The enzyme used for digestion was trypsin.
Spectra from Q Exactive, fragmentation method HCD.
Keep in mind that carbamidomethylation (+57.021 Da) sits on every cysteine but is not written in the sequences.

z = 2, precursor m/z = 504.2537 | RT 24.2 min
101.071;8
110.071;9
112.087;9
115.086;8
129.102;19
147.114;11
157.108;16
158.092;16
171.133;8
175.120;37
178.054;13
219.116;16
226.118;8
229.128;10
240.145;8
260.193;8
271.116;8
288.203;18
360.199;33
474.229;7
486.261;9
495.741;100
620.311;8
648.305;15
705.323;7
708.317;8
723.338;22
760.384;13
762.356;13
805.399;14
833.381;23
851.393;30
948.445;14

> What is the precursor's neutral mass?
1006.493 Da, i.e. (m/z − 1.00728) × 2.

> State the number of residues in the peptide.
Residue count: 9.

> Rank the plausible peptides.
1. RQYAEGGAR, confident, 99%

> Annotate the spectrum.
101.071 is immonium Q, 112.087 is immonium R-NH3, 157.108 is y1-H2O, 158.092 is y1-NH3, 175.120 is y1, 229.128 is y2-NH3, 360.199 is y4, 495.741 is prec-NH3++, 620.311 is a5, 648.305 is b5, 705.323 is b6, 723.338 is y7, 762.356 is b7, 833.381 is b8, 851.393 is y8

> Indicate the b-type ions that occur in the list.
b5, b6, b7 and b8.

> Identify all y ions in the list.
y1, y4, y7 and y8.

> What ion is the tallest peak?
What appears at m/z 495.741 is prec-NH3++, namely the whole peptide after loss of ammonia.